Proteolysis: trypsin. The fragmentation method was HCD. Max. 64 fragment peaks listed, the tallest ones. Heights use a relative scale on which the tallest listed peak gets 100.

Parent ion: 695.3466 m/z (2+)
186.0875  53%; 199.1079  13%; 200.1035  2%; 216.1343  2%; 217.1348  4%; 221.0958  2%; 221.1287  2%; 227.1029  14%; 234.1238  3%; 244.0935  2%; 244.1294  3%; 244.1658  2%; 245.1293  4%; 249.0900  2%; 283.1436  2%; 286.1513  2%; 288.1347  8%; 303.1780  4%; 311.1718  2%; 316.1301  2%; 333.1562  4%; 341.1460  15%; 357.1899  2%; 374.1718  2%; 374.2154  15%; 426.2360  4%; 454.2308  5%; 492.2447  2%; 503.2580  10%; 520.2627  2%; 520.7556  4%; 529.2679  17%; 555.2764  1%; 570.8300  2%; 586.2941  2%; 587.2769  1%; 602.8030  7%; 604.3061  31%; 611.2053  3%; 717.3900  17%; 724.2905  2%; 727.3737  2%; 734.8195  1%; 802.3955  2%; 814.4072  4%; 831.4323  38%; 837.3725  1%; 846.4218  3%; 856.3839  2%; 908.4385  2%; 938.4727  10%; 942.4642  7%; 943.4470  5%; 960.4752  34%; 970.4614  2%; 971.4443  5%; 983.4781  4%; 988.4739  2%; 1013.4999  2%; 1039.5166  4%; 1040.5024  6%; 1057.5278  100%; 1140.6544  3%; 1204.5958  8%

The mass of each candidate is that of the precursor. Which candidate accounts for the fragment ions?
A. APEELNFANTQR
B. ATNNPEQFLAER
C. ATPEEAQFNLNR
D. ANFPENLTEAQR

Pick D, ANFPENLTEAQR. Matching b and y ions: 1 for A, 0 for B, 0 for C and 13 for D.

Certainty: strong, 90%
Peak annotations:
1057.5278: y9+
186.0875: b2+
831.4323: y7+
960.4752: y8+
604.3061: y5+
529.2679: y9++
717.3900: y6+
341.1460: int(PEN)
374.2154: y3+
227.1029: int(PE)
199.1079: int(PE-CO)
503.2580: y4+
1204.5958: y10+
602.8030: y10++
942.4642: y8-H2O+
1040.5024: y9-NH3+
943.4470: y8-NH3+
454.2308: int(PENL)
333.1562: b3+
1039.5166: y9-H2O+
814.4072: y7-NH3+
520.7556: y9-NH3++
245.1293: int(FP)
217.1348: int(FP-CO)
303.1780: y2+
520.2627: y9-H2O++
286.1513: y2-NH3+
374.1718: int(FPE)
357.1899: y3-NH3+
586.2941: y5-H2O+
244.0935: int(EN)
200.1035: int(AQ)
316.1301: b3-NH3+
555.2764: int(PENLT)
587.2769: y5-NH3+